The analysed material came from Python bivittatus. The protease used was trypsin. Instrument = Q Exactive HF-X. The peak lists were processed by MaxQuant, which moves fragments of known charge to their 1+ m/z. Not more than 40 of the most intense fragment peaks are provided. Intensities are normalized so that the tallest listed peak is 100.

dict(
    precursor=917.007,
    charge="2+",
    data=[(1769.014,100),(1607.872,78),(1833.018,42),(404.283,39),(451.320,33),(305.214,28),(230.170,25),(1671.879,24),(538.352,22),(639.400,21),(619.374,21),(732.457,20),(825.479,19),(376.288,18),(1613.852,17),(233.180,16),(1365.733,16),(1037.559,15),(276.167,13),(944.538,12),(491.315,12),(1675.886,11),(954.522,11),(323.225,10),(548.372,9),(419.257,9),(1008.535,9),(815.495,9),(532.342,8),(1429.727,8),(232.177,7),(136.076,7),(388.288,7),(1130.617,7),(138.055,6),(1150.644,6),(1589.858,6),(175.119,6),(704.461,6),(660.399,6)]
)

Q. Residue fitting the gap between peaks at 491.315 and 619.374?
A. Gap: 128.059 | Match: glutamine (Q) | Residue mass: 128.059

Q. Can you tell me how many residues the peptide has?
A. Number of residues: 10.

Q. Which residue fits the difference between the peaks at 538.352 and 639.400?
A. The two peaks differ by 101.048; this matches threonine (T), residue mass 101.048.

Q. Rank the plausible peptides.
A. [+304.2071]-VSQLM[+15.9949]EWTSK[+304.2071]
Chance of being right: 0.99
Runners-up: nothing close

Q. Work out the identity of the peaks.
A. 305.21 [tag ion] | 376.29 [a1] | 404.28 [b1] | 451.32 [y1] | 491.32 [b2] | 538.35 [y2] | 619.37 [b3] | 639.40 [y3] | 704.46 [a4] | 732.46 [b4] | 815.50 [b5-CH4SO] | 825.48 [y4] | 944.54 [b6-CH4SO] | 954.52 [y5] | 1008.54 [b6] | 1037.56 [y6-CH4SO] | 1130.62 [b7-CH4SO] | 1150.64 [y7-CH4SO] | 1365.73 [y9-CH4SO] | 1429.73 [y9] | 1833.02 [precursor]

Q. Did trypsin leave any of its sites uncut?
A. Zero missed sites.